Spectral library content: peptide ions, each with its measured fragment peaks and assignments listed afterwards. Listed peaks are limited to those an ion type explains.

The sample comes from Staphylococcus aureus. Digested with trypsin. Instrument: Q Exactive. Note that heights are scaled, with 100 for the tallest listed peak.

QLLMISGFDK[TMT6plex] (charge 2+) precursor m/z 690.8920
101.071	9	a1
104.053	13	imm M
120.081	14	imm F
173.128	4	int(IS-CO)
201.123	6	int(IS)
214.155	51	a2
217.137	15	int(LM-CO)
224.139	20	b2-H2O
227.175	6	int(LL)
230.170	63	cleaved tag
242.150	47	b2
245.132	13	int(LM)
327.238	5	a3
337.223	16	b3-H2O
338.207	34	b3-NH3
355.234	58	b3
358.214	3	int(LLM)
376.276	77	y1
458.280	3	a4
468.264	10	b4-H2O
486.274	6	b4
491.302	25	y2
638.371	12	y3
681.888	3	p-H2O++
695.393	43	y4
764.415	6	y5-H2O
782.425	100	y5
877.498	3	y6-H2O
895.508	46	y6
1026.549	31	y7
1139.636	20	y8
Reliability: 0.99

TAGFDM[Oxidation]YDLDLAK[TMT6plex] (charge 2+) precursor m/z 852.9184
120.081	38	imm F
136.076	10	imm Y
145.097	28	a2
173.092	36	b2
177.102	14	int(GF-CO)
205.097	10	int(GF)
212.103	6	b3-H2O
230.113	34	b3
230.170	60	cleaved tag
263.069	26	int(DM[Oxidation])
263.102	5	int(FD)
283.111	6	int(M[Oxidation]Y-CO)
311.106	8	int(M[Oxidation]Y)
320.124	25	int(GFD)
376.275	89	y1
391.160	6	int(AGFD)
410.138	9	int(FDM[Oxidation])
426.133	10	int(DM[Oxidation]Y)
447.312	88	y2
467.159	7	int(GFDM[Oxidation])
474.198	12	b5-H2O
492.210	5	b5
507.209	4	int(YDLD)
541.160	9	int(DM[Oxidation]YD)
560.397	100	y3
621.232	5	b6-H2O
675.423	90	y4
788.507	66	y5
903.534	71	y6
1066.597	45	y7
1149.633	19	y8-CH4SO
1213.632	5	y8
1264.663	20	y9-CH4SO
Reliability: 0.99

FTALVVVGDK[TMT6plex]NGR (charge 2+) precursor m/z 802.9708
112.087	4	imm R-NH3
120.081	25	imm F
157.133	5	int(AL-CO)
173.092	4	int(TA)
175.119	10	y1
185.128	7	int(AL)
213.160	4	int(LV)
221.128	18	a2
230.170	21	cleaved tag
231.113	52	b2-H2O
249.123	19	b2
284.197	8	int(ALV)
286.176	12	int(TAL)
302.150	94	b3-H2O
320.160	41	b3
329.157	4	y3-NH3
346.184	5	y3
385.244	8	int(TALV)
405.249	25	a4
433.245	28	b4
438.248	5	y6++
504.318	8	a5
514.302	7	b5-H2O
532.314	16	b5
537.317	14	y8++
613.370	3	b6-H2O
631.382	5	b6
643.393	18	y10++
686.415	8	y4-NH3
703.441	91	y4
818.464	11	y5
858.463	15	y6-NH3
875.489	56	y6
957.531	15	y7-NH3
974.558	67	y7
1056.600	18	y8-NH3
1073.627	100	y8
1155.669	10	y9-NH3
1172.695	79	y9
1285.778	19	y10
1356.815	44	y11
1457.865	21	y12
Reliability: 0.99